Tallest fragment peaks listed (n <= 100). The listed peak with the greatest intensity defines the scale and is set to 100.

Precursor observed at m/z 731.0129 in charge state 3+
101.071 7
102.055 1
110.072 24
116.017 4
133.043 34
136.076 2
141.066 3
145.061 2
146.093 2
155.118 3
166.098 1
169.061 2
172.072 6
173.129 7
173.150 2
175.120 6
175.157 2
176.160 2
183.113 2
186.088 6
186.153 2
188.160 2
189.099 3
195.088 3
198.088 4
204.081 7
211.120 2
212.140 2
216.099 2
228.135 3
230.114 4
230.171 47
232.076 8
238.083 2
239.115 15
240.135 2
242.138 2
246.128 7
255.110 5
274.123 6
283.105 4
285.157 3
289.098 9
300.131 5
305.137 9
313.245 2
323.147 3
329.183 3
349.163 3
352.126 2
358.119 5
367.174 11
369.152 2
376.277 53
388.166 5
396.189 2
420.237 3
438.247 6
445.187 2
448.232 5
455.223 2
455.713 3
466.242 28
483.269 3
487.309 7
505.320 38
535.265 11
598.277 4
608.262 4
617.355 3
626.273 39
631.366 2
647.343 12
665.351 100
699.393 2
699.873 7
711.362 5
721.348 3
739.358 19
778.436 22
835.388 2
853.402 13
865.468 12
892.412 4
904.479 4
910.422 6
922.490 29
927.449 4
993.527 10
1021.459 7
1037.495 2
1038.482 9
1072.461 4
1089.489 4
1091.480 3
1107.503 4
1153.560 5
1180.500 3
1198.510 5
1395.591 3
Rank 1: HTQVC(cam)INGQC(cam)AGSIC(cam)EK(tmt)
Assignment confidence: very high, 99%
Competing matches: none found
Chemical formula: C85[13C]4H148N27[15N]O30S3
Calculated mass: 2190.0183 Da
Precursor mass error: -0.6 ppm
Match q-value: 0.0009
Species: Homo sapiens
Neutral mass: 2190.017 Da
Order taken from the database: H1-T2
Explained peaks: 665.351 [y3]; 376.277 [y1]; 230.171 [cleaved tag]; 626.273 [b5]; 505.320 [y2]; 133.043 [Imm-C(cam)]; 922.490 [y6]; 466.242 [b4]; 110.072 [Imm-H]; 778.436 [y4]; 739.358 [b6]; 239.115 [b2]; 853.402 [b7]; 647.343 [y3-H2O]; 865.468 [y5]; 367.174 [b3]; 993.527 [y7]; 1038.482 [b9]; 289.098 [int(QC(cam))]; 232.076 [int(C(cam)A)]; 204.081 [int(C(cam)A-CO)]; 246.128 [int(C(cam)I-CO)]; 487.309 [y2-H2O]; 101.071 [Imm-Q]; 1021.459 [b9-NH3]; 172.072 [int(NG)]; 186.088 [int(GQ)]; 910.422 [b8]; 274.123 [int(C(cam)I)]; 438.247 [a4]; 1153.560 [y8]; 711.362 [a6]; 388.166 [int(QVC(cam))]; 448.232 [b4-H2O]; 300.131 [int(NGQ)]; 1198.510 [b10]; 904.479 [y6-H2O]; 598.277 [a5]; 198.088 [int(AGS-H2O)]; 892.412 [b8-H2O]; 230.114 [int(TQ)]; 608.262 [b5-H2O]; 285.157 [int(ING)]; 721.348 [b6-H2O]; 455.713 [b8++]; 228.135 [int(QV)]; 329.183 [int(TQV)]; 349.163 [b3-H2O]; 1180.500 [b10-H2O]; 1395.591 [b13-H2O]; 216.099 [int(AGS)]; 445.187 [int(C(cam)ING)]; 145.061 [int(GS)]; 835.388 [b7-H2O]; 211.120 [a2]; 102.055 [Imm-E]

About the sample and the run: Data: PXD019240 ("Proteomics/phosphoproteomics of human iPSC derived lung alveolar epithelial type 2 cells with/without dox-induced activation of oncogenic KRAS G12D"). Material from Homo sapiens was analysed. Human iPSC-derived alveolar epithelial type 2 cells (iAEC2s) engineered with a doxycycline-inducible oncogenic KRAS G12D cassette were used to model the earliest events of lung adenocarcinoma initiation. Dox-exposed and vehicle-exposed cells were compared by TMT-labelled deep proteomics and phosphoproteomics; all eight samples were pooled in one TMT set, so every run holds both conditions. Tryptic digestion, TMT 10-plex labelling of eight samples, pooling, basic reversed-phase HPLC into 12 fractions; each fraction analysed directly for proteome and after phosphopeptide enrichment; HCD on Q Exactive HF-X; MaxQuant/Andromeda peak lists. For digestion, trypsin was used. What were the spectra measured on? Q Exactive HF-X. Peaks come from MaxQuant's processed lists, in which most multiply charged fragments are given as 1+.